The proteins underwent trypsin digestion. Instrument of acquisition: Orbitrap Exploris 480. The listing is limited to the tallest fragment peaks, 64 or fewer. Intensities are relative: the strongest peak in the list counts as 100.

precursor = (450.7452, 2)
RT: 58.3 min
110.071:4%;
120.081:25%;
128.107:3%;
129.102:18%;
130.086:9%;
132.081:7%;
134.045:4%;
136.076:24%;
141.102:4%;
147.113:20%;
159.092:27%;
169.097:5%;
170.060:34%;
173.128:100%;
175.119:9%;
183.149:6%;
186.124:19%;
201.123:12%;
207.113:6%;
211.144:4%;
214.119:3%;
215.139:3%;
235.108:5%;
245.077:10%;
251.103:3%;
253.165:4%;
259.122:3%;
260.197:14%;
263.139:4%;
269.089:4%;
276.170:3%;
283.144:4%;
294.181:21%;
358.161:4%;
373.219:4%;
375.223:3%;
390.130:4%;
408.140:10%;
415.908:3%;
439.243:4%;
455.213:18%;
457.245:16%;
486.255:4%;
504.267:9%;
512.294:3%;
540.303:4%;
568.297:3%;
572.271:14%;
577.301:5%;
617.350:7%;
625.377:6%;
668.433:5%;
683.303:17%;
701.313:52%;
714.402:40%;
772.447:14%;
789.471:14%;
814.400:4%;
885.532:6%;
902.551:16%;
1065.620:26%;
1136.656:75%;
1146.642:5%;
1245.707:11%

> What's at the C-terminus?
Lysine, written K.

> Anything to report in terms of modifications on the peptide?
No, none to report.

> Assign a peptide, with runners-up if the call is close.
WPIEDLK, 99%

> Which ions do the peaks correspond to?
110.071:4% unknown;
120.081:25% unknown;
128.107:3% unknown;
129.102:18% y1-H2O;
130.086:9% y1-NH3;
132.081:7% unknown;
134.045:4% unknown;
136.076:24% unknown;
141.102:4% unknown;
147.113:20% y1;
159.092:27% Imm-W;
169.097:5% unknown;
170.060:34% unknown;
173.128:100% unknown;
175.119:9% unknown;
183.149:6% unknown;
186.124:19% unknown;
201.123:12% unknown;
207.113:6% unknown;
211.144:4% unknown;
214.119:3% unknown;
215.139:3% unknown;
235.108:5% unknown;
245.077:10% unknown;
251.103:3% unknown;
253.165:4% unknown;
259.122:3% unknown;
260.197:14% y2;
263.139:4% unknown;
269.089:4% unknown;
276.170:3% unknown;
283.144:4% unknown;
294.181:21% unknown;
358.161:4% unknown;
373.219:4% unknown;
375.223:3% y3;
390.130:4% unknown;
408.140:10% unknown;
415.908:3% unknown;
439.243:4% unknown;
455.213:18% unknown;
457.245:16% unknown;
486.255:4% y4-H2O;
504.267:9% y4;
512.294:3% unknown;
540.303:4% unknown;
568.297:3% unknown;
572.271:14% unknown;
577.301:5% unknown;
617.350:7% y5;
625.377:6% unknown;
668.433:5% unknown;
683.303:17% unknown;
701.313:52% unknown;
714.402:40% y6;
772.447:14% unknown;
789.471:14% unknown;
814.400:4% unknown;
885.532:6% unknown;
902.551:16% unknown;
1065.620:26% unknown;
1136.656:75% unknown;
1146.642:5% unknown;
1245.707:11% unknown

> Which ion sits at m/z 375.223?
That peak, m/z 375.223, is y3: the last 3 residues (DLK), charge 1+.